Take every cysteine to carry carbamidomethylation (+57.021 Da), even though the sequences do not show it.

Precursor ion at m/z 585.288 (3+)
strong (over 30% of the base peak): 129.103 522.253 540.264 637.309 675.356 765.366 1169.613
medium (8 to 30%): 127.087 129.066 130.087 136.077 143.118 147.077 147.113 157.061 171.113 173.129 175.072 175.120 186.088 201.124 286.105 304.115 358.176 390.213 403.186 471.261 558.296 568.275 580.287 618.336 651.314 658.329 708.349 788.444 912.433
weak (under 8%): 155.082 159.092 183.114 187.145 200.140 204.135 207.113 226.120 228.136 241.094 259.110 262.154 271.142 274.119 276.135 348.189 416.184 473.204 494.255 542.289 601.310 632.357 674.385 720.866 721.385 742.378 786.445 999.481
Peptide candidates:
1. SSEVYGQTNIGGK[Carbamyl]GGTR (confidence 0.90)
Molecular formula: C71H116N24O28
Calculated mass: 1752.8391 Da
Matched intensity: 31%
Bond coverage: 8 of 16
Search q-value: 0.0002
Measured neutral mass: 1752.842 Da
Stretches of unproven order: Y5-N9, G12-K13, G14-T16
Fragment ions:
675.356,y7
390.213,y4
136.077,imm Y
286.105,b3-H2O
658.329,y7-NH3
304.115,b3
175.120,y1
403.186,b4
788.444,y8
618.336,y6
175.072,b2
147.077,a2
157.061,b2-H2O
228.136,internal-IGG
601.310,y6-NH3

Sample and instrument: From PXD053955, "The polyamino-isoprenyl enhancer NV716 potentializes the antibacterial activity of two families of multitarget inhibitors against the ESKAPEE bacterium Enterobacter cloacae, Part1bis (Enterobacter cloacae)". Organism: Enterobacter cloacae. Conditions of this sample: strain: ATCC 23355; material: cell lysate; extract: streptavidin enrichment of click-labelled proteins. The digestion used trypsin. Which instrument? Q Exactive Plus. The peak lists were processed by MaxQuant, which moves fragments of known charge to their 1+ m/z.